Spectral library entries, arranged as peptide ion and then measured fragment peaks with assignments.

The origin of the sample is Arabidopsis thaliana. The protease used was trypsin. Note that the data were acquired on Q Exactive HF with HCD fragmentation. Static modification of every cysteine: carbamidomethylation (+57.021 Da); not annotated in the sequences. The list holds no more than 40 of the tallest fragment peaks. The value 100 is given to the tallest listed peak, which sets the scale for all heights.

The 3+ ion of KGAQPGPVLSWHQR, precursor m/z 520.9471
101.071 13 imm Q
110.071 32 imm H
115.087 17
129.102 100
130.087 12
136.075 72
147.112 20
155.081 11
159.091 19 imm W
167.055 12
169.133 16
175.118 21 y1
181.097 16
201.123 24
220.621 10 y3++
226.118 15
270.150 13 b6++
271.114 15
272.119 18
299.061 30
301.059 17
303.176 15 y2
331.196 12
385.218 18 b4
440.236 27 y3
454.226 10
471.756 12
489.280 17
493.251 12
539.294 50 b6
582.334 10
584.338 10
588.813 11 y10++
626.312 19 y4
713.345 60 y5
735.413 30 b8
752.438 31
771.400 14
826.430 31 y6
977.550 13
Posterior probability: 90%